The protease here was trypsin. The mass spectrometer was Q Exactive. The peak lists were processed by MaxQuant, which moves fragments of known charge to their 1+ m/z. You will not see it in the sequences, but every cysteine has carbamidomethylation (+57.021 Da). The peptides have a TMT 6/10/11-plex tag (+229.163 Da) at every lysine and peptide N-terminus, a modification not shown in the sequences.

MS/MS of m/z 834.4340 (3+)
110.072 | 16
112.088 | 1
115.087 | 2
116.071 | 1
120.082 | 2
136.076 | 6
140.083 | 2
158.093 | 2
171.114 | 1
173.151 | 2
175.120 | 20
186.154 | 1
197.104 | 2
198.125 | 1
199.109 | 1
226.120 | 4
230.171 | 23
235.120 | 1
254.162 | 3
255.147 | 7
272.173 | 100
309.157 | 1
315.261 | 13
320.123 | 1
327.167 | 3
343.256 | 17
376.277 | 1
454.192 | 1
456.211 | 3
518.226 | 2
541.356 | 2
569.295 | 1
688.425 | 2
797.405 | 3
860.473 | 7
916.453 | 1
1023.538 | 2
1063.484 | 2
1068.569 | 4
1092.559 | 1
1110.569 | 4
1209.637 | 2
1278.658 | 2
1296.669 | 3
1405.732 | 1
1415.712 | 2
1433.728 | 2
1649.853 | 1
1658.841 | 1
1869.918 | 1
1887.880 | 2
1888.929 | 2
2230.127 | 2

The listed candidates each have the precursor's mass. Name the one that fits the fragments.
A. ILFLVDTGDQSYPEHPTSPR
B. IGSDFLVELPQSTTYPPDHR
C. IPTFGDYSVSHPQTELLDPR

C (IPTFGDYSVSHPQTELLDPR).

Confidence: firm, 99%
Interpreted peaks:
imm. H	110.07
imm. R-17	112.09
imm. F	120.08
imm. Y	136.08
y1-17	158.09
internal PT-28	171.11
y1	175.12
internal PQ-28	198.13
internal PT	199.11
internal PQ	226.12
cleaved tag	230.17
internal HP	235.12
y2-18	254.16
y2-17	255.15
y2	272.17
internal PQT-18	309.16
a1	315.26
internal FGD	320.12
internal PQT	327.17
b1	343.26
internal PQTE	456.21
internal PTFGD	518.23
b3	541.36
internal PQTEL	569.30
b4	688.43
b6	860.47
b7	1023.54
y9	1068.57
b8-18	1092.56
b8	1110.57
b9	1209.64
b10-18	1278.66
b10	1296.67
a11	1405.73
b11-18	1415.71
b11	1433.73
b13	1658.84
b15	1888.93
b18	2230.13